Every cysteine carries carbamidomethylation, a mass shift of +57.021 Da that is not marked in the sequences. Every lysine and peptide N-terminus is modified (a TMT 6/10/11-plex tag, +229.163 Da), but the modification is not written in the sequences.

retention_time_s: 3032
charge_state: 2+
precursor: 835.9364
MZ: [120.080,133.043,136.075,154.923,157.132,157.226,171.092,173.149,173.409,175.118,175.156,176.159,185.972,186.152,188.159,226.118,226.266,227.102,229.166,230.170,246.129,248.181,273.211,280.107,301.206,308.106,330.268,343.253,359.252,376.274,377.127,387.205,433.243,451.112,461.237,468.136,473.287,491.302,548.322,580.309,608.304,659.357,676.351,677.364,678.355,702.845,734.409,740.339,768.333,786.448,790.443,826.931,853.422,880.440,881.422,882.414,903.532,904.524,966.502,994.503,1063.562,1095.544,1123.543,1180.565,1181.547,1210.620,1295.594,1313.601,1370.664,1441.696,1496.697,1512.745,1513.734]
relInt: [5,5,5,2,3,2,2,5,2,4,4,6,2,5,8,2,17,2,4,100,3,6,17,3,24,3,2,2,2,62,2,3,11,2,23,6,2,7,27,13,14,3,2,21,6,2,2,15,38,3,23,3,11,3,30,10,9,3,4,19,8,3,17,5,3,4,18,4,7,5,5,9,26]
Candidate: ACFCLLEGDK, probability 99%
Modifications: only the fixed ones
Theoretical neutral mass: 1669.8573 Da
Error: +0.5 ppm
Explained intensity: 76%
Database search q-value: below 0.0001
Peak annotations: 120.080 -> immonium F, 133.043 -> immonium C(cam), 230.170 -> whole tag, 273.211 -> a1, 301.206 -> b1, 308.106 -> int(CF), 359.252 -> y1-NH3, 376.274 -> y1, 387.205 -> int(CLL), 433.243 -> a2, 461.237 -> b2, 468.136 -> int(CFC), 473.287 -> y2-H2O, 491.302 -> y2, 548.322 -> y3, 580.309 -> a3, 608.304 -> b3, 659.357 -> y4-H2O, 677.364 -> y4, 740.339 -> a4, 768.333 -> b4, 790.443 -> y5, 826.931 -> precursor-H2O++, 853.422 -> a5, 881.422 -> b5, 903.532 -> y6, 966.502 -> a6, 994.503 -> b6, 1063.562 -> y7, 1095.544 -> a7, 1123.543 -> b7, 1180.565 -> b8, 1210.620 -> y8, 1295.594 -> b9, 1370.664 -> y9

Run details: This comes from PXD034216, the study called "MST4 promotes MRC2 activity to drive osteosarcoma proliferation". Sample origin: Homo sapiens. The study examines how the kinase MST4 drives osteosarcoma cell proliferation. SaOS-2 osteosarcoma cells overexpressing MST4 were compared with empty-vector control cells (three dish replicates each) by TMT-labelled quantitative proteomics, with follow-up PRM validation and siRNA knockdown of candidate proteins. Conditions of this sample: strain: SaOS-2; material: osteosarcoma cells; tmt mix: MST4 overexpression and empty vector control, three replicates each. The digestion used trypsin. Mass spectrometer Orbitrap Fusion, fragmentation HCD.